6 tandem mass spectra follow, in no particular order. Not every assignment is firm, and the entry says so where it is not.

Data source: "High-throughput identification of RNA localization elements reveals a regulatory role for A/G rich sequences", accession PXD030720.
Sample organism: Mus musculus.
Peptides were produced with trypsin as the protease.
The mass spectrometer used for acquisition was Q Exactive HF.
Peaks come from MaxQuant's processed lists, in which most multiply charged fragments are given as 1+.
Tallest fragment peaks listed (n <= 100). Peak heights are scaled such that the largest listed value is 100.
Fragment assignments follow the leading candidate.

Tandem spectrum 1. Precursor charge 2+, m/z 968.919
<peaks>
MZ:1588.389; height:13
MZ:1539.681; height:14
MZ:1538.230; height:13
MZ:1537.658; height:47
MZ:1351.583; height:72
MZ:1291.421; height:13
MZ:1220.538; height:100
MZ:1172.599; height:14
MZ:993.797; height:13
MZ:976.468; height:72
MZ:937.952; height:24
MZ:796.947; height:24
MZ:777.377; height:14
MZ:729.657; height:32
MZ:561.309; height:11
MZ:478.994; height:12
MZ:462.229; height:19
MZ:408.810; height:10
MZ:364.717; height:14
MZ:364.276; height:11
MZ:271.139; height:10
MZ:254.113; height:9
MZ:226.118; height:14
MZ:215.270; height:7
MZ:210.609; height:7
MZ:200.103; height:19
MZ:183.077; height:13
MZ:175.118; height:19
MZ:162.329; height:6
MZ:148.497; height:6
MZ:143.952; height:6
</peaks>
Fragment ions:
1220.538	y11
1351.583	y12
976.468	y9
1537.658	y13
175.118	y1
200.103	AQ internal
462.229	y4
777.377	y7
183.077	b2-H2O
271.139	AAQ internal
254.113	b3-H2O
Candidate peptides:
* EAAQWMDEAQSLDTADR, highly likely
Order not shown by the fragments: E1-Q4, D7-E8, A9-Q10, S11-D13, T14-D16

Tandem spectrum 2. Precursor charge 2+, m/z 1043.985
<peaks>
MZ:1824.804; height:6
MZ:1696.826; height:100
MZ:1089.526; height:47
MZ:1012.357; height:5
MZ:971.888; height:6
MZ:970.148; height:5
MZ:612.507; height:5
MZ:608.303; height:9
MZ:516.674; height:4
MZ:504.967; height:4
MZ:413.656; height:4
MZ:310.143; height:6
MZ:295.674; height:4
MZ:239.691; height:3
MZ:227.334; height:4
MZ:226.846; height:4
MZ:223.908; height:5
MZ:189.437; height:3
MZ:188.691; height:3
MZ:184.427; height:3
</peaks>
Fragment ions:
1696.826	y19
1089.526	y12
Candidate peptides:
* DSSTPGPGEGIPLSNGGGGSTSR, about even

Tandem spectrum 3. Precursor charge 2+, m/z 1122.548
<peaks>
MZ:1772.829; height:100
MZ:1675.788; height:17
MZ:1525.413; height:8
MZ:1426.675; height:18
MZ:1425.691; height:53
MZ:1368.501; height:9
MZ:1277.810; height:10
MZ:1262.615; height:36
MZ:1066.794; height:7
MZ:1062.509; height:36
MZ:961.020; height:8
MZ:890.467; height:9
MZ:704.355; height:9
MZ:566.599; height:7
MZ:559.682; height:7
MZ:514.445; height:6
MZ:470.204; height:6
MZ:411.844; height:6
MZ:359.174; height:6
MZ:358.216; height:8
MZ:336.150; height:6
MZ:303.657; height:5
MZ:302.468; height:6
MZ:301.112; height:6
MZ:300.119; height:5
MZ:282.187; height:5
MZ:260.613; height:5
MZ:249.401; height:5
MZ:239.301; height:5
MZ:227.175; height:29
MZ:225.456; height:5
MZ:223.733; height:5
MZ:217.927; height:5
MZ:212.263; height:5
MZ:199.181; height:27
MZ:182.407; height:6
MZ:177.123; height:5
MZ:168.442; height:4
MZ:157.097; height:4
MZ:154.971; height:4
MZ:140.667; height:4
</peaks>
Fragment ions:
1772.829	y16
1425.691	y13
1262.615	y12
1062.509	y10
227.175	b2
199.181	a2
1675.788	y15
704.355	y6
890.467	y8
358.216	b3
359.174	IMN internal
Candidate peptides:
* LIMNPSYYSLGDVSQDSINK, highly likely
Order not shown by the fragments: S6-Y7, S9-L10, G11-D12, V13-S14, Q15-K20

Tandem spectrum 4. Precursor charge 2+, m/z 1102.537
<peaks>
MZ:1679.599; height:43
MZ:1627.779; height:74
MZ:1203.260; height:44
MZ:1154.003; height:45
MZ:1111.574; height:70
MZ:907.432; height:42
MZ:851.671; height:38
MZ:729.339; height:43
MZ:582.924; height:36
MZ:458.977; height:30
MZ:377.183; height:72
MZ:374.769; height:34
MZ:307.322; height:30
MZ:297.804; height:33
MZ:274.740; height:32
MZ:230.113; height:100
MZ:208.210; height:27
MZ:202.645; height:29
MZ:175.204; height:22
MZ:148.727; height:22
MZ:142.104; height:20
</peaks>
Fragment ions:
230.113	b2
1627.779	y14
377.183	b3
Candidate peptides:
* TQFLSPTQNESLLEENPEK, about even

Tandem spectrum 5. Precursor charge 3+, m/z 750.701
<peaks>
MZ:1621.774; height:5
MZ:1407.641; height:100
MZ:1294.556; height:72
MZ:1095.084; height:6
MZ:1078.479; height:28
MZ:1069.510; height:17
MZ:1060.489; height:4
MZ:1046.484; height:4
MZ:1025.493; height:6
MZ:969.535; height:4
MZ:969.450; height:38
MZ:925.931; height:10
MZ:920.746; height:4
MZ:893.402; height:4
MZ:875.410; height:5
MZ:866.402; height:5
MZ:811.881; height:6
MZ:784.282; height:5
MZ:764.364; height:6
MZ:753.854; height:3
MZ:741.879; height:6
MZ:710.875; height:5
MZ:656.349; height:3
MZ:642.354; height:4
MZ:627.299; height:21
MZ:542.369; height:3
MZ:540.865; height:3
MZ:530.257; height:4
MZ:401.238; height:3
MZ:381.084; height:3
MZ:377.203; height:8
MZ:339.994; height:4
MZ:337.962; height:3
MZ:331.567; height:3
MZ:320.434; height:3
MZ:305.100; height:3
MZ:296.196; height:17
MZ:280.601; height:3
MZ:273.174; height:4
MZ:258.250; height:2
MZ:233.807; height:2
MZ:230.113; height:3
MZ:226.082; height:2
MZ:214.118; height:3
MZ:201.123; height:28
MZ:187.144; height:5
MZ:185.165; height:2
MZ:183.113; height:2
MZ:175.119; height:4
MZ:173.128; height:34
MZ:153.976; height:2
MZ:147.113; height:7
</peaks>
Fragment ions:
1407.641	y12
1294.556	y11
173.128	a2
1078.479	y9
201.123	b2
627.299	y5
296.196	b3-H2O
377.203	y3
147.113	y1
1025.493	y18++
764.364	y6
866.402	y15-NH3++
893.402	y7
753.854	y13++
401.238	b4
214.118	NV internal
230.113	TQ internal
183.113	b2-H2O
Candidate peptides:
* LSLSTQNVLSEGQEHSYTEK, almost certain
Order not shown by the fragments: L1-S2, L3-S4, T5-N7, S10-E11, G12-Q13, S16-Y17, T18-E19

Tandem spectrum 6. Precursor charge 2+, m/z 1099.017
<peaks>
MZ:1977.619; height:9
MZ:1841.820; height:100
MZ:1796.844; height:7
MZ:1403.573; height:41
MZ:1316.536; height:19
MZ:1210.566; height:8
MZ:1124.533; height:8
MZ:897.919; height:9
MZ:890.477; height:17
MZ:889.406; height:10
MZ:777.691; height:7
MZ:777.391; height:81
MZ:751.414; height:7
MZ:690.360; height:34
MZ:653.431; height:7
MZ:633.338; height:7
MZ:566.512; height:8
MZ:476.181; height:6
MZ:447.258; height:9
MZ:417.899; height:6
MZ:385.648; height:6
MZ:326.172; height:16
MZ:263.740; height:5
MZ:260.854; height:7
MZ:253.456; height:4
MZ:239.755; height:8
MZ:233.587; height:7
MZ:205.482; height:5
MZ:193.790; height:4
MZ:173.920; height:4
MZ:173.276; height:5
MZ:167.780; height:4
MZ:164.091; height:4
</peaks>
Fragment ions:
1841.820	y19
1403.573	y15
1316.536	y14
326.172	PLD internal
Candidate peptides:
* LLEPLDLSGGDEDEGEAAGGPR, about even